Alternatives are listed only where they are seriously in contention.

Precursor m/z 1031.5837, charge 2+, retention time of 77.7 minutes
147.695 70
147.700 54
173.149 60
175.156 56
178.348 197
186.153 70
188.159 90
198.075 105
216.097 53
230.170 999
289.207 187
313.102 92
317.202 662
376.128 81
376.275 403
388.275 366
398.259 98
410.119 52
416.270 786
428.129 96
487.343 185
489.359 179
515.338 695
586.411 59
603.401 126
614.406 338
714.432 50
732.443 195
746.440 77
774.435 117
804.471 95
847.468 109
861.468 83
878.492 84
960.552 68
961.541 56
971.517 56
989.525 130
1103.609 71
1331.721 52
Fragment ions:
- internal-SQ, 216.097
- intact tag, 230.170
- a1, 289.207
- b1, 317.202
- internal-C(cam)SQ, 376.128
- y1, 376.275
- a2, 388.275
- b2-H2O, 398.259
- b2, 416.270
- a3, 487.343
- y2, 489.359
- b3, 515.338
- a4, 586.411
- y3, 603.401
- b4, 614.406
- y4-H2O, 714.432
- y4, 732.443
- a5, 746.440
- b5, 774.435
- y5, 847.468
- b6, 861.468
- y6, 960.552
- b7-H2O, 971.517
- b7, 989.525
Best match: (tmt)-SVVVC(cam)SQLLDENLK(tmt) - almost certain, 99%
Chemical formula: C84[13C]8H158N20[15N]2O28S; Precursor error: -0.8 ppm; Matched intensity: 82%; Bonds covered: 13 of 13; Taxon: Homo sapiens; Precursor neutral mass: 2061.153 Da; Order not fixed by the main ion series: none

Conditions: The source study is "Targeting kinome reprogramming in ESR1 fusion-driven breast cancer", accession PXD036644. The study's record names Homo sapiens and Mus musculus. Conditions of this sample: material: patient-derived xenograft tumor; clinical group: ER-positive breast cancer; fraction: 04. Peptides were produced with trypsin as the protease. Recorded with HCD fragmentation (instrument: LTQ Orbitrap).